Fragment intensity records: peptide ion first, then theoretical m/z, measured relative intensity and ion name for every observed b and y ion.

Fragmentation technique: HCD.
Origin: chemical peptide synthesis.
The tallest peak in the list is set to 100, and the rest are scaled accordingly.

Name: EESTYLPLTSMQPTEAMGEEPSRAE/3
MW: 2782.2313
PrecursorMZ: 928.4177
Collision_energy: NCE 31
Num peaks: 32
148.060 3 y1
219.098 10 y2
259.092 17 b2
280.145 3 y5(2+)
346.124 5 b3
375.199 6 y3
462.231 9 y4
559.283 100 y5
610.235 10 b5
688.326 39 y6
702.309 24 y13(2+)
723.320 17 b6
817.369 20 y7
820.372 7 b7
831.859 1 y15(2+)
874.390 82 y8
875.375 55 y16(2+)
925.898 1 y17(2+)
933.456 4 b8
1005.431 32 y9
1030.967 9 y19(2+)
1034.504 7 b9
1076.468 29 y10
1121.536 5 b10
1205.510 16 y11
1252.577 1 b11
1306.558 6 y12
1380.635 1 b12
1403.611 56 y13
1531.669 3 y14
1662.710 1 y15
1850.790 1 y17

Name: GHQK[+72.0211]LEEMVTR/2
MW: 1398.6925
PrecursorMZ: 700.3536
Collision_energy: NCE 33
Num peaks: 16
175.119 34 y1
195.088 100 b2
276.167 13 y2
323.146 33 b3
375.235 6 y3
506.276 19 y4
523.262 16 b4
635.318 16 y5
636.346 7 b5
671.843 13 y10(2+)
764.361 32 y6
877.445 63 y7
894.432 5 b7
1077.561 69 y8
1124.541 4 b9
1205.620 83 y9

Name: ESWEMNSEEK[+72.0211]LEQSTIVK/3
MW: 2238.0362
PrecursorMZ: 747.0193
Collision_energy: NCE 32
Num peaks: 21
147.113 92 y1
217.082 23 b2
246.181 23 y2
338.205 8 y6(2+)
359.265 23 y3
403.161 16 b3
460.313 7 y4
532.204 19 b4
547.345 34 y5
559.327 7 y9(2+)
663.244 2 b5
675.404 39 y6
688.369 11 y11(2+)
777.287 12 b6
804.446 100 y7
917.530 49 y8
993.362 2 b8
1117.646 14 y9
1122.404 5 b9
1246.689 8 y10
1462.764 4 y12

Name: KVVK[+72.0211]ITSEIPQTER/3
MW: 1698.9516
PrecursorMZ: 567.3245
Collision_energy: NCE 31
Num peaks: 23
175.119 14 y1
228.171 1 b2
264.181 2 b4(2+)
304.162 3 y2
315.664 45 y5(2+)
320.723 1 b5(2+)
327.239 2 b3
405.209 10 y3
414.763 1 b7(2+)
479.284 1 b8(2+)
527.355 9 b4
533.268 9 y4
584.353 1 b10(2+)
630.321 100 y5
640.439 7 b5
741.487 5 b6
743.405 8 y6
828.519 4 b7
872.447 1 y7
957.562 21 b8
959.479 4 y8
1060.527 1 y9
1070.646 5 b9

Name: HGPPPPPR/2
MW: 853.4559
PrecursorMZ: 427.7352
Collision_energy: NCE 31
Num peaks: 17
175.119 37 y1
195.088 100 b2
233.642 3 y4(2+)
243.627 2 b5(2+)
272.172 47 y2
282.169 21 y5(2+)
292.140 3 b3
330.695 66 y6(2+)
359.206 2 y7(2+)
369.224 4 y3
389.193 2 b4
466.277 26 y4
486.246 2 b5
563.330 36 y5
583.299 2 b6
660.383 70 y6
717.404 48 y7